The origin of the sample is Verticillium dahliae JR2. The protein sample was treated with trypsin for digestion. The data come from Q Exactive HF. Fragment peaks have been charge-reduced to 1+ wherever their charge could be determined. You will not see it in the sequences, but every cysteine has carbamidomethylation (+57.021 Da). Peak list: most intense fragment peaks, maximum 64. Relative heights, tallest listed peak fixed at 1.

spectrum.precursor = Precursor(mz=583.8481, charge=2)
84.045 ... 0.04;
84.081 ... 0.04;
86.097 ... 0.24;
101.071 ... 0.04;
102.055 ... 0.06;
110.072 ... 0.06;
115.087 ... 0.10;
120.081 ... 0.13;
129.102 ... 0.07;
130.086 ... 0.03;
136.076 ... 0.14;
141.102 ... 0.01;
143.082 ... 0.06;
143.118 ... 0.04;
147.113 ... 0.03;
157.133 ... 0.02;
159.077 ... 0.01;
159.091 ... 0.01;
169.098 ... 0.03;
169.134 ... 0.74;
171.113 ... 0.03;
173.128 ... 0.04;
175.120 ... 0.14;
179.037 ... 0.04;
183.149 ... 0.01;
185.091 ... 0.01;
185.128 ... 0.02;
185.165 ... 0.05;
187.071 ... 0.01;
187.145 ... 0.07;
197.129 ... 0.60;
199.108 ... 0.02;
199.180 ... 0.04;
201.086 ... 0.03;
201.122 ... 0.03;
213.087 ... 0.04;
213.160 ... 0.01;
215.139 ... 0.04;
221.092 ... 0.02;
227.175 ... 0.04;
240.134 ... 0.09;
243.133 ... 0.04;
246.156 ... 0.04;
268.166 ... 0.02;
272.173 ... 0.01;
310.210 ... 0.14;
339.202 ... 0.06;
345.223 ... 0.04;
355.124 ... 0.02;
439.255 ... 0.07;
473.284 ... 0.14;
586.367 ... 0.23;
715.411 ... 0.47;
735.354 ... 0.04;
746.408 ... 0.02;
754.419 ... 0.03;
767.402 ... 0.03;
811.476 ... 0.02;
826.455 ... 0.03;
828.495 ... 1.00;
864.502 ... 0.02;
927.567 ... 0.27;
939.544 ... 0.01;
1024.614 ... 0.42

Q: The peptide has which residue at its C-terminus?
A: Arginine (R)

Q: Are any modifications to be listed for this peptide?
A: No modifications to list.

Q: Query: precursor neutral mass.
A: Applying (m/z − 1.00728) × 2 yields 1165.682 Da.

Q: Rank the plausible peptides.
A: {"AAPVIELQVAR": 0.99}

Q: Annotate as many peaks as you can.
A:
ion	m/z
E-H2O immonium	84.045
L/I immonium	86.097
Q immonium	101.071
E immonium	102.055
a2	115.087
int AP-CO	141.102
b2	143.082
int VA-CO	143.118
int AP	169.098
int PV-CO	169.134
int VA	171.113
y1	175.120
int VI-CO	185.165
int PV	197.129
int VI	213.160
int IE-CO	215.139
b3	240.134
int IE	243.133
y2	246.156
int APV	268.166
int PVI	310.210
b4	339.202
y3	345.223
int PVIE	439.255
y4	473.284
y5	586.367
y6	715.411
y7	828.495
y8	927.567
y9	1024.614

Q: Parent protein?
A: Nuclease S1 (BJF96_g8724, A0A2J8CL99), residues 263 to 273.